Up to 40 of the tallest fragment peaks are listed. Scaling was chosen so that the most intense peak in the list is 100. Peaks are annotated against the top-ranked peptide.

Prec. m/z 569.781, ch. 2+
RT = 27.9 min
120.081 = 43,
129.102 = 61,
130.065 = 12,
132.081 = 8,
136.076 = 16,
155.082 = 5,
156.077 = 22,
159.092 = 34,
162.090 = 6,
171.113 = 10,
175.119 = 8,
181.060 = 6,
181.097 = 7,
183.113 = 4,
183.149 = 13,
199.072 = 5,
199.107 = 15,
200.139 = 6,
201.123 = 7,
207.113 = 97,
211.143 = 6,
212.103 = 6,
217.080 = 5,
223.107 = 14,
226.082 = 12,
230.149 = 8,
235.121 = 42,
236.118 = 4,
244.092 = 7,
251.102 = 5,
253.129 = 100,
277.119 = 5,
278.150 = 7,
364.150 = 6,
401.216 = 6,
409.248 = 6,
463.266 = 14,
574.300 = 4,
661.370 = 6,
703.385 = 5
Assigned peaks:
| m/z | ion |
|---|---|
| 156.077 | y1 |
| 253.129 | y2 |
| 463.266 | y4 |
| 661.370 | y6 |
| 364.150 | b3 |
| 235.121 | y2-18 |
| 207.113 | a2 |
| 171.113 | internal PT-28 |
| 181.097 | internal PT-18 |
| 183.149 | internal PI-28 |
| 199.107 | internal PT |
| 211.143 | internal PI |
| 212.103 | internal NP |
| 226.082 | internal EN-18 |
| 244.092 | internal EN |
| 277.119 | internal FE |
| 120.081 | imm(F) |
Candidates, best first:
* SFENPTPIPH (0.98)
Mods: none
Monoisotopic mass: 1137.5455 Da
Share of listed intensity explained: 63%
Bonds covered: 5 of 9
Source protein: NmrA family protein (AA0117_g1294, A0A177DZK1)
Order not fixed by the main ion series: S1-E3, P5-T6, P7-I8

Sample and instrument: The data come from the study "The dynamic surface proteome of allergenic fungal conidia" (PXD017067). Sample details: organism: Alternaria alternata; material: resting conidia. Enzyme: trypsin. Instrument = Q Exactive.